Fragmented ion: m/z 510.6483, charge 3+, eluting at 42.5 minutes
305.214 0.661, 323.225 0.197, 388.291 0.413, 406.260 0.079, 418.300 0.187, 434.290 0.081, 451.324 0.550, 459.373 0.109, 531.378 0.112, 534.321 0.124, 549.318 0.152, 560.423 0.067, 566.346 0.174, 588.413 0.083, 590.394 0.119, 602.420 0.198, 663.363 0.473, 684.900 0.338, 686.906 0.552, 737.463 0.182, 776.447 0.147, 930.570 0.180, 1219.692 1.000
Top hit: (tmtpro)-TQELFRK(tmtpro)
Conf.: 98%
Chemical formula: C57[13C]14H118N14[15N]4O18; Theoretical neutral mass: 1528.9223 Da; Intensity explained: 39%; Protein: Eukaryotic translation initiation factor 4 gamma 3 (EIF4G3, O43432); Protein's organism: Homo sapiens
Explained peaks:
| m/z | ion |
|---|---|
| 451.324 | y1 |
| 434.290 | y4++ |
| 406.260 | b1 |
| 534.321 | b2 |
| 663.363 | b3 |
| 776.447 | b4 |
| 590.394 | y2-NH3 |
| 737.463 | y3-NH3 |
| 305.214 | cleaved tag |

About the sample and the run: The sample was sourced from Homo sapiens. The study asks how cancer-associated fibroblasts make EML4-ALK-driven non-small cell lung cancer cells resistant to ALK kinase inhibitors. Cell-type-specific labelling with amino acid precursors (CTAP) was combined with TMTpro 16-plex expression proteomics to compare cancer cells in monoculture and in coculture with fibroblasts, treated with vehicle (DMSO) or an ALK inhibitor, with 4 replicates each. All runs here are high-pH fractions of one multiplexed pool. Sample details: run type: fraction series; extract: whole proteome (no phospho-enrichment); tmt channels: vehicle (DMSO) or ALK inhibitor (AL1), monoculture or coculture with fibroblasts, 4 replicates each; fraction: 22. The protease here was trypsin. Instrument | Q Exactive.